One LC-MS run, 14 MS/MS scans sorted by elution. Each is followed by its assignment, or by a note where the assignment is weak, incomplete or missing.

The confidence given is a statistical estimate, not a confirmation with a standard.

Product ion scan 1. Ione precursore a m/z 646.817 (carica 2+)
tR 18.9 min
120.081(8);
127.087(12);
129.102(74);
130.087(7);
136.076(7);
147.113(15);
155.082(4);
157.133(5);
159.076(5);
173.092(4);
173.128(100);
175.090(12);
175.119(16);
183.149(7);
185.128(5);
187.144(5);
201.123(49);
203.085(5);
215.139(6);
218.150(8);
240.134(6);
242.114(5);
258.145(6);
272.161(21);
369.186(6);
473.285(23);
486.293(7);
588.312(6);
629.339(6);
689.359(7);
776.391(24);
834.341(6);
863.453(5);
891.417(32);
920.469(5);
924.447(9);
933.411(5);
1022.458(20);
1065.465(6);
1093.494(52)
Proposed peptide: KVFGEYEAHVN
Probability correct: 55%
Fragment matches: {"369.186": "y3 +HVN", "1065.465": "y9", "924.447": "b8", "120.081": "imm(F)", "136.076": "imm(Y)"}

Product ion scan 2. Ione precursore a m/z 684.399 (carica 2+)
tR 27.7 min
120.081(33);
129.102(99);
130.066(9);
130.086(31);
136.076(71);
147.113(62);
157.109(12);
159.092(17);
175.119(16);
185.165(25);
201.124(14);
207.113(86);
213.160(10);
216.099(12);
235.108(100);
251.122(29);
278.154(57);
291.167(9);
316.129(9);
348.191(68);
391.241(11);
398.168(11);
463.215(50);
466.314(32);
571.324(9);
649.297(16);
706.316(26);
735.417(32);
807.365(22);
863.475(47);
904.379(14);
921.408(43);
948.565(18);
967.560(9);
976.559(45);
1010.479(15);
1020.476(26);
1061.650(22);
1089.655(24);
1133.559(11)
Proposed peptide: RPVIPGDQLIMK via the M+1 peak
Probability correct: 99%
Theoretical neutral mass: 1365.7802 Da
Bonds covered: 6 of 11
Fragment matches: {"147.113": "y1 +K", "278.154": "y2 +M", "391.241": "y3 +I", "466.314": "b4", "735.417": "b7 +PGD", "863.475": "b8 +Q", "976.559": "b9 +L", "129.102": "y1-H2O", "130.086": "y1-NH3", "948.565": "a9", "398.168": "int. PGDQ"}

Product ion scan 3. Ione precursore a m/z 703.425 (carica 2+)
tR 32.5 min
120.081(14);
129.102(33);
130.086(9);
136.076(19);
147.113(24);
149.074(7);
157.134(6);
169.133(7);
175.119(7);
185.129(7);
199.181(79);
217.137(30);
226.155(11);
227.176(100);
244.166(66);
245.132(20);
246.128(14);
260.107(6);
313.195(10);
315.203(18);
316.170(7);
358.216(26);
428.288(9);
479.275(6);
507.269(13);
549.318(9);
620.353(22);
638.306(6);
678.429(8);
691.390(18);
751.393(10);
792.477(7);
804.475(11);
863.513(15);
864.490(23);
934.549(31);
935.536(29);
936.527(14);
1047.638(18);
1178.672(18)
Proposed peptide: ILMLAANHILAPK via the M+1 peak
Probability correct: 99%
Theoretical neutral mass: 1403.8323 Da
Bonds covered: 10 of 12
Fragment matches: {"147.113": "y1 +K", "244.166": "y2 +P", "315.203": "y3 +A", "428.288": "y4 +L", "678.429": "y6 +HI", "792.477": "y7 +N", "863.513": "y8 +A", "934.549": "y9 +A", "1047.638": "y10 +L", "1178.672": "y11 +M", "227.176": "b2 +IL", "358.216": "b3 +M", "129.102": "y1-H2O", "130.086": "y1-NH3", "226.155": "y2-H2O", "199.181": "a2", "157.134": "int. LA-CO", "185.129": "int. LA", "217.137": "int. LM-CO", "245.132": "int. LM", "316.170": "int. MLA"}

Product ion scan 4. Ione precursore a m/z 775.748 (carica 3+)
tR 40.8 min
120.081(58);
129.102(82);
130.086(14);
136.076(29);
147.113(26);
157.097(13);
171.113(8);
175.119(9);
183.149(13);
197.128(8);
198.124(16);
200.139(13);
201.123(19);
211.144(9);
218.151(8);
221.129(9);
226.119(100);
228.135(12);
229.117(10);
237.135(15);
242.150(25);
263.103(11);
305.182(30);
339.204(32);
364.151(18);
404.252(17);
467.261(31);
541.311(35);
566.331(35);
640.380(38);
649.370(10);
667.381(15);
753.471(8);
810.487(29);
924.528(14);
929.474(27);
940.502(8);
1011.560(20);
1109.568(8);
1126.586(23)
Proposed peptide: GVPQIQVTFDIDSNGIVHVSAK via the M+1 peak
Probability correct: 99%
Theoretical neutral mass: 2323.2172 Da
Bonds covered: 12 of 21
Fragment matches: {"147.113": "y1 +K", "218.151": "y2 +A", "305.182": "y3 +S", "404.252": "y4 +V", "541.311": "y5 +H", "640.380": "y6 +V", "753.471": "y7 +I", "810.487": "y8 +G", "924.528": "y9 +N", "1011.560": "y10 +S", "1126.586": "y11 +D", "157.097": "b2 +GV", "130.086": "y1-NH3", "200.139": "y2-H2O", "201.123": "y2-NH3", "1109.568": "y11-NH3", "129.102": "a2", "171.113": "int. GI", "197.128": "int. VP", "198.124": "int. PQ-CO", "226.119": "int. PQ", "228.135": "int. QV", "229.117": "int. DI", "237.135": "int. VH", "242.150": "int. QI", "263.103": "int. FD", "339.204": "int. PQI", "364.151": "int. TFD", "467.261": "int. PQIQ", "566.331": "int. PQIQV", "667.381": "int. PQIQVT", "120.081": "imm(F)"}

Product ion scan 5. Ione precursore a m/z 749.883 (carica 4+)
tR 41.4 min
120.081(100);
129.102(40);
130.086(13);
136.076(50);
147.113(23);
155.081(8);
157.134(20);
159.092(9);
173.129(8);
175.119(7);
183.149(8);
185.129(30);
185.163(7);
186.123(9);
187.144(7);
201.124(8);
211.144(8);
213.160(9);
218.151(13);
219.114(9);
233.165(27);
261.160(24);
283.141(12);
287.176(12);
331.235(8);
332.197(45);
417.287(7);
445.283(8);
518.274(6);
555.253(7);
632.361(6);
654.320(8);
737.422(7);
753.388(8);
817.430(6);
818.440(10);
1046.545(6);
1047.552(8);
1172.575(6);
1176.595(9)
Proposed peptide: LAFLFPGQGSQVVGMGKDFYDKYDIAK via the M+2 peak
Probability correct: 90%
Theoretical neutral mass: 2993.4997 Da
Bonds covered: 7 of 26
Fragment matches: {"147.113": "y1 +K", "218.151": "y2 +A", "331.235": "y3 +I", "737.422": "y6 +KYD", "185.129": "b2 +LA", "332.197": "b3 +F", "445.283": "b4 +L", "129.102": "y1-H2O", "130.086": "y1-NH3", "201.124": "y2-NH3", "157.134": "a2", "417.287": "a4", "155.081": "int. PG", "186.123": "int. GK", "219.114": "int. AF", "233.165": "int. FL-CO", "261.160": "int. FL", "283.141": "int. PGQ", "555.253": "int. PGQGSQ", "120.081": "imm(F)", "136.076": "imm(Y)"}

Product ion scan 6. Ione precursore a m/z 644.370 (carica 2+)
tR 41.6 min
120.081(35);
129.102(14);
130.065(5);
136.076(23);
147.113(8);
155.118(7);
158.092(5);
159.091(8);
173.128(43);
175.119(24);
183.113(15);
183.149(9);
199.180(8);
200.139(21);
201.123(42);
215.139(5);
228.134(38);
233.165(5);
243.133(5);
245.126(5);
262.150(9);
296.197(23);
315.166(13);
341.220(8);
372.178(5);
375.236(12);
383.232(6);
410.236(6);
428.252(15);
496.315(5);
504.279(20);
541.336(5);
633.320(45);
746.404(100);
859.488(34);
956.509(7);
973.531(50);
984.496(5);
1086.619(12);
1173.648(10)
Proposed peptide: LSINIIEELSR via the M+1 peak
Probability correct: 99%
Theoretical neutral mass: 1285.7242 Da
Bonds covered: 10 of 10
Fragment matches: {"175.119": "y1 +R", "262.150": "y2 +S", "375.236": "y3 +L", "504.279": "y4 +E", "633.320": "y5 +E", "746.404": "y6 +I", "859.488": "y7 +I", "973.531": "y8 +N", "1086.619": "y9 +I", "1173.648": "y10 +S", "201.123": "b2 +LS", "428.252": "b4 +IN", "541.336": "b5 +I", "158.092": "y1-NH3", "245.126": "y2-NH3", "956.509": "y8-NH3", "183.113": "b2-H2O", "296.197": "b3-H2O", "410.236": "b4-H2O", "173.128": "a2", "200.139": "int. IN-CO", "215.139": "int. IE-CO", "228.134": "int. IN", "243.133": "int. IE", "315.166": "int. SIN", "341.220": "int. INI", "372.178": "int. IEE"}

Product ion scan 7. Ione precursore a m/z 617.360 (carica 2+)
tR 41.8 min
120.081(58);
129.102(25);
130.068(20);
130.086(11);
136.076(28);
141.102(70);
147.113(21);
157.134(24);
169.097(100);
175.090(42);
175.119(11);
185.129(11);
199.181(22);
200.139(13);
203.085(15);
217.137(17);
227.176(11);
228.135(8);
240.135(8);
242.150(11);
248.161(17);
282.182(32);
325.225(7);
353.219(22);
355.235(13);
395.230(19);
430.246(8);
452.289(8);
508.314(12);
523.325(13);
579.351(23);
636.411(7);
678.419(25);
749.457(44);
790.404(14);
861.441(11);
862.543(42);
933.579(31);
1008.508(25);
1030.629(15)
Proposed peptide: MAPALAVALFTK via the M+1 peak
Probability correct: 99%
Theoretical neutral mass: 1231.6999 Da
Bonds covered: 10 of 11
Fragment matches: {"147.113": "y1 +K", "248.161": "y2 +T", "395.230": "y3 +F", "508.314": "y4 +L", "579.351": "y5 +A", "678.419": "y6 +V", "749.457": "y7 +A", "862.543": "y8 +L", "933.579": "y9 +A", "1030.629": "y10 +P", "203.085": "b2 +MA", "129.102": "y1-H2O", "130.086": "y1-NH3", "175.090": "a2", "141.102": "int. AP-CO", "157.134": "int. AL-CO", "169.097": "int. AP", "185.129": "int. AL", "240.135": "int. APA", "242.150": "int. AVA", "282.182": "int. PAL", "353.219": "int. APAL", "355.235": "int. ALAV", "452.289": "int. PALAV", "523.325": "int. PALAVA", "120.081": "imm(F)"}

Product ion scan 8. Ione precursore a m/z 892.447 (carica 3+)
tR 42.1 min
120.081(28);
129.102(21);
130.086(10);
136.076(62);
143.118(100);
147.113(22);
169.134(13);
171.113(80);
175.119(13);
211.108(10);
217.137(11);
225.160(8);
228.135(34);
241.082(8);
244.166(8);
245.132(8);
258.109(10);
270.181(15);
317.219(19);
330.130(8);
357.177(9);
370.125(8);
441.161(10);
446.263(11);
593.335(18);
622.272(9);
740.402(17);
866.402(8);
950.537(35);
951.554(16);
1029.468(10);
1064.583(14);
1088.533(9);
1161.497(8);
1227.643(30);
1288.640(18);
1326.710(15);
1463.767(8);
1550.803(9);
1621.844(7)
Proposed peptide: AVVQEEAYYASHVYNPLFFEGIK via the M+1 peak
Probability correct: 99%
Theoretical neutral mass: 2673.3115 Da
Bonds covered: 14 of 22
Fragment matches: {"147.113": "y1 +K", "317.219": "y3 +GI", "446.263": "y4 +E", "593.335": "y5 +F", "740.402": "y6 +F", "950.537": "y8 +PL", "1064.583": "y9 +N", "1227.643": "y10 +Y", "1326.710": "y11 +V", "1463.767": "y12 +H", "1550.803": "y13 +S", "1621.844": "y14 +A", "171.113": "b2 +AV", "270.181": "b3 +V", "129.102": "y1-H2O", "130.086": "y1-NH3", "143.118": "a2", "228.135": "int. VQ", "258.109": "int. QE", "330.130": "int. EEA", "357.177": "int. VQE", "120.081": "imm(F)", "136.076": "imm(Y)"}

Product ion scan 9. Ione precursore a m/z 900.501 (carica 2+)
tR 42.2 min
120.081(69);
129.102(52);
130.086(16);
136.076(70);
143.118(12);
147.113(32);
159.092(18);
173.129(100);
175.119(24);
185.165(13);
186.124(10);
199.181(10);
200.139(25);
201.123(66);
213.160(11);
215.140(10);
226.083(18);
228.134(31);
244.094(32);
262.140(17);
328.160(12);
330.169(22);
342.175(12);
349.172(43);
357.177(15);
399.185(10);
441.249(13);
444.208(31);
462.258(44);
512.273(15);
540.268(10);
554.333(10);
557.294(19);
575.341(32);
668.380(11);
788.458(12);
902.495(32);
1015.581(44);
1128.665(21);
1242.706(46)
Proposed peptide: SLENINLLNNVILSDK via the M+1 peak
Probability correct: 70%
Alternatives: SLENINLLNNVIISDK via the M+1 peak, probability 25%
These differ only by I and L, which have the same mass.
Fragment matches, taking the likeliest candidate: {"147.113": "y1 +K", "262.140": "y2 +D", "349.172": "y3 +S", "462.258": "y4 +L", "575.341": "y5 +I", "788.458": "y7 +NV", "902.495": "y8 +N", "1015.581": "y9 +L", "1128.665": "y10 +L", "1242.706": "y11 +N", "201.123": "b2 +SL", "330.169": "b3 +E", "444.208": "b4 +N", "557.294": "b5 +I", "129.102": "y1-H2O", "130.086": "y1-NH3", "540.268": "b5-NH3", "173.129": "a2", "185.165": "int. VI-CO", "200.139": "int. NI-CO", "213.160": "int. VI", "226.083": "int. EN-H2O", "228.134": "int. NI", "244.094": "int. EN", "328.160": "int. NNV", "342.175": "int. NIN", "357.177": "int. LEN", "441.249": "int. LNNV"}

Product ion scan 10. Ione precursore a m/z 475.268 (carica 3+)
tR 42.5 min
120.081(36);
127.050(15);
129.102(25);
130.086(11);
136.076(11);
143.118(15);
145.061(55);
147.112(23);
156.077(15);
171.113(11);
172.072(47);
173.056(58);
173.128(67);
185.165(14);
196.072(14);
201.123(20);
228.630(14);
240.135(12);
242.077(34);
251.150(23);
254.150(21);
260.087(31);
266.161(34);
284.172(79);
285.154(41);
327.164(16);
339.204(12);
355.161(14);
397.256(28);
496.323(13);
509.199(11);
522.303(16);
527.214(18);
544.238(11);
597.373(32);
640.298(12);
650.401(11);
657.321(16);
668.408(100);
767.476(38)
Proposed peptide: N(deam)GSIGNLVATVLHK
Probability correct: 98%
Theoretical neutral mass: 1422.7831 Da
Bonds covered: 10 of 13
Fragment matches: {"147.112": "y1 +K", "284.172": "y2 +H", "397.256": "y3 +L", "496.323": "y4 +V", "597.373": "y5 +T", "668.408": "y6 +A", "767.476": "y7 +V", "173.056": "b2 +N(deam)G", "260.087": "b3 +S", "544.238": "b6 +IGN", "657.321": "b7 +L", "129.102": "y1-H2O", "130.086": "y1-NH3", "266.161": "y2-H2O", "650.401": "y6-H2O", "242.077": "b3-H2O", "355.161": "b4-H2O", "527.214": "b6-NH3", "640.298": "b7-NH3", "145.061": "a2", "143.118": "int. IG-CO", "171.113": "int. IG", "172.072": "int. GN", "173.128": "int. SI-CO", "201.123": "int. SI", "251.150": "int. LH", "285.154": "int. IGN"}

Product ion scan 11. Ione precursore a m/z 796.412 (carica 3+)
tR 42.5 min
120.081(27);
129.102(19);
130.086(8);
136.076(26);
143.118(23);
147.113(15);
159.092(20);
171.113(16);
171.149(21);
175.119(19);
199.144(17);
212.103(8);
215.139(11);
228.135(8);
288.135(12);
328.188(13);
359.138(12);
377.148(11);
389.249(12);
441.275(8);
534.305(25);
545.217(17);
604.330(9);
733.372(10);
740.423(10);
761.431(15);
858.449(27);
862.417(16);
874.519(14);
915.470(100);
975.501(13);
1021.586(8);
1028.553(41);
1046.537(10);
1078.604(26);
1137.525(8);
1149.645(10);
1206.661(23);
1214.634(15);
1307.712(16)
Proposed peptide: VVELLADVVQNC(cam)ALEESQIEK via the M+1 peak
Probability correct: 98%
Theoretical neutral mass: 2385.2097 Da
Bonds covered: 10 of 20
Fragment matches: {"147.113": "y1 +K", "604.330": "y5", "733.372": "y6 +E", "862.417": "y7 +E", "975.501": "y8 +L", "1046.537": "y9 +A", "199.144": "b2 +VV", "328.188": "b3 +E", "441.275": "b4 +L", "740.423": "b7 +LAD", "129.102": "y1-H2O", "130.086": "y1-NH3", "171.149": "a2"}

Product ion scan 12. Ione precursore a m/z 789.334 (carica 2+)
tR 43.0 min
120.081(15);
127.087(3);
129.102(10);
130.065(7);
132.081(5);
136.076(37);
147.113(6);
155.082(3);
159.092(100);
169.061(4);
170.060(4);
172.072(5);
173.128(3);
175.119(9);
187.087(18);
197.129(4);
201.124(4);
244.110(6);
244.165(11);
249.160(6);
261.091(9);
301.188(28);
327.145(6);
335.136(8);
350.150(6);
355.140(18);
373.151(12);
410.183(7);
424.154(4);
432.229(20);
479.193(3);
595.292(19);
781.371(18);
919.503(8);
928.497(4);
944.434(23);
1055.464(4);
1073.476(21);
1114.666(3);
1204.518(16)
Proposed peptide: EGWMEYWYMGPK via the M+1 peak
Probability correct: 99%
Theoretical neutral mass: 1575.6527 Da
Bonds covered: 9 of 11
Source protein: Uncharacterized protein (LOC422270, A0A8V0ZCL1)
Species: Gallus gallus
Fragment matches: {"147.113": "y1 +K", "244.165": "y2 +P", "301.188": "y3 +G", "432.229": "y4 +M", "595.292": "y5 +Y", "781.371": "y6 +W", "944.434": "y7 +Y", "1073.476": "y8 +E", "1204.518": "y9 +M", "373.151": "b3 +EGW", "129.102": "y1-H2O", "1055.464": "y8-H2O", "169.061": "b2-H2O", "355.140": "b3-H2O", "127.087": "int. GP-CO", "155.082": "int. GP", "244.110": "int. GW", "261.091": "int. ME", "350.150": "int. YW", "424.154": "int. MEY", "479.193": "int. EYW", "136.076": "imm(Y)", "159.092": "imm(W)"}

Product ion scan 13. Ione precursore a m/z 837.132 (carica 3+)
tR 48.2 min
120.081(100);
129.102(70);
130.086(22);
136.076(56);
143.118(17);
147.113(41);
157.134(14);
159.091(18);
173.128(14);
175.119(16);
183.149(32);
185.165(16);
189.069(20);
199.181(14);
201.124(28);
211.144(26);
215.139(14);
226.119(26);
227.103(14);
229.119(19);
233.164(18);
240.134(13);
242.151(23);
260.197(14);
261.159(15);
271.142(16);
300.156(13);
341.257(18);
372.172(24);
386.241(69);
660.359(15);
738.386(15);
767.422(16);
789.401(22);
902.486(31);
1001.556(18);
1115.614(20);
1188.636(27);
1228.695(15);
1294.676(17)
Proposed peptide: KLVPLLLEDGGEATAVLEAALEEK via the M+1 peak
Probability correct: 90%
Theoretical neutral mass: 2507.3734 Da
Bonds covered: 6 of 23
Source protein: Dynein heavy chain, cytosolic (DYNC1H1, F1NKL4)
Species: Gallus gallus
Fragment matches: {"147.113": "y1 +K", "660.359": "y6", "789.401": "y7 +E", "902.486": "y8 +L", "1001.556": "y9 +V", "341.257": "b3 +KLV", "129.102": "y1-H2O", "130.086": "y1-NH3", "211.144": "b4-NH3++"}

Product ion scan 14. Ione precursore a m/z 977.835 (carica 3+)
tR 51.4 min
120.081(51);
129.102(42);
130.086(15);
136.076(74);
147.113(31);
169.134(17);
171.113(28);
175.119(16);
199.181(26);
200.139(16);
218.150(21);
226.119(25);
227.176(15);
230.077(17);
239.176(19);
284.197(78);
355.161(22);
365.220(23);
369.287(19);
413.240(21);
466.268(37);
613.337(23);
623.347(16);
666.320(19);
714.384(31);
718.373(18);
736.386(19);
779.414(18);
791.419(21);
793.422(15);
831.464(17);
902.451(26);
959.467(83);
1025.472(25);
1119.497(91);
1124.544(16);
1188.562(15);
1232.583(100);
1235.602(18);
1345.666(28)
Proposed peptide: IGIIENLMDKVDNLILC(cam)GGMTYTFAK via the M+2 peak
Probability correct: 55%
Fragment matches: {"147.113": "y1 +K", "218.150": "y2 +A", "365.220": "y3 +F", "466.268": "y4 +T", "171.113": "b2 +IG", "284.197": "b3 +I", "129.102": "y1-H2O", "130.086": "y1-NH3", "200.139": "y2-H2O", "623.347": "b6-NH3", "413.240": "int. GIIE", "120.081": "imm(F)", "136.076": "imm(Y)"}

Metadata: The digest was prepared with trypsin. The spectra come from Q Exactive HF, and fragmentation was by HCD.